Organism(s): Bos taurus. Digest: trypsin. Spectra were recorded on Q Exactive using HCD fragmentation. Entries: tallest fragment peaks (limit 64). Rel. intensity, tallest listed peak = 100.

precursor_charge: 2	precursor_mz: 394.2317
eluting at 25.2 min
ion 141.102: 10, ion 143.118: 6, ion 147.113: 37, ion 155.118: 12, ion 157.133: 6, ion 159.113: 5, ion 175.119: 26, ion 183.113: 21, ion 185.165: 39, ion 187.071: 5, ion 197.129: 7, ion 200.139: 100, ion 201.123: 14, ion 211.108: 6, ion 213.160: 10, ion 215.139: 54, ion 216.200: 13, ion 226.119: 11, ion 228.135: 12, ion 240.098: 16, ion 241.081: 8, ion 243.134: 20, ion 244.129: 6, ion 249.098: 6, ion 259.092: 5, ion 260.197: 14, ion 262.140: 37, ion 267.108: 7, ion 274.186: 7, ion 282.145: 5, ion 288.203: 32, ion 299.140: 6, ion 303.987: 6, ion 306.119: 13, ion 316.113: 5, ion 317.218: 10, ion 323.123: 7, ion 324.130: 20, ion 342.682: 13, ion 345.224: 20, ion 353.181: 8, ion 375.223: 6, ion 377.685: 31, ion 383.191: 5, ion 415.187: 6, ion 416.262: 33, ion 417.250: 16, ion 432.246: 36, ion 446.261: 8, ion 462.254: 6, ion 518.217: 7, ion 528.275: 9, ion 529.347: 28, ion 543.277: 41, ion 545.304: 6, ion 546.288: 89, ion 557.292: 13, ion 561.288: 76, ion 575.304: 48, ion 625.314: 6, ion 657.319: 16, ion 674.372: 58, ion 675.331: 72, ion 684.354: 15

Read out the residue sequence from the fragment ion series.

With a charge of 2+, the precursor at m/z 394.2317 amounts to 786.449 Da as a neutral molecule.

For the y series, read from the C-terminus and start from water plus a proton (19.018):
y1 147.113: +128.095 = K
y2 260.197: +113.084 = L/I
y3 317.218: +57.021 = G
y4 446.261: +129.043 = E
y5 575.304: +129.043 = E
y6 674.372: +99.068 = V
Last y ion to whole peptide (MH+): 113.08 = L/I

We match the spectrum to IVEEGIK, calculated mass 786.449 Da. Telling L from I takes more than these masses.

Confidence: near certain
Peak assignments:
m/z 147.11: y1
m/z 185.17: a2
m/z 213.16: b2
m/z 260.20: y2
m/z 317.22: y3
m/z 446.26: y4
m/z 557.29: y5-H2O
m/z 575.30: y5
m/z 674.37: y6